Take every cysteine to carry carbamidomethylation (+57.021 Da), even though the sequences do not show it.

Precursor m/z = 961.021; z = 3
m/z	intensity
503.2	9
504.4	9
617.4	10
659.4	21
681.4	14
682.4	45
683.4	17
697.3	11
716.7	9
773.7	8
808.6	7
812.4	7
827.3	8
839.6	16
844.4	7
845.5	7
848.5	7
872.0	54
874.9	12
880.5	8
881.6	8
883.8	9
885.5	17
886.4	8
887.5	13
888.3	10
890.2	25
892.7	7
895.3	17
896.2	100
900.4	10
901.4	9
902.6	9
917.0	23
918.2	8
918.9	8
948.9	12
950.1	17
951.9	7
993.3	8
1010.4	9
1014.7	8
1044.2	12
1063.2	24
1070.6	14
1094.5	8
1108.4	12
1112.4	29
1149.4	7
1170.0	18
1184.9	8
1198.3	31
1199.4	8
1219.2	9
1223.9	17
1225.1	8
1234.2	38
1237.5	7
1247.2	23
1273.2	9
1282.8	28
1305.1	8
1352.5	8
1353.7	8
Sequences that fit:
  GLM(ox)AGGRPEGQYS(ph)EDEDT(ph)DTEEYR (confidence 0.80)
  GLM(ox)AGGRPEGQYS(ph)EDEDTDT(ph)EEYR (confidence 0.10)
  GLM(ox)AGGRPEGQY(ph)SEDEDT(ph)DTEEYR (confidence 0.05)
The site of the modification is ambiguous.
Taxon: Mus musculus
Precursor neutral mass: 2880.041 Da
Identified fragments for the first candidate:
mz,ion
503.2,b6
617.4,b12++
659.4,b7
697.3,y5
716.7,b14-H3PO4++
812.4,y6
872.0,y22-H3PO4+++
885.5,b9
886.4,b9 isotope
887.5,b16++
896.2,b17-H3PO4++
950.1,y15-H3PO4++
993.3,y7
1010.4,y8-H3PO4
1044.2,b19-H3PO4++
1063.2,y17-H3PO4++ or y16++
1070.6,b11
1094.5,b20-H3PO4++
1108.4,y8
1198.3,y20-H3PO4++
1237.5,y9
1247.2,y20++
1282.8,y21++
1305.1,b23-H3PO4++
1352.5,y10

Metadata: The sample material stems from Mus musculus. Sample details: strain: JAWS II; extract: TiO2 phosphopeptide enrichment. Recorded on LTQ Orbitrap Elite. Fragments were measured at unit resolution, so match them within 0.5 m/z.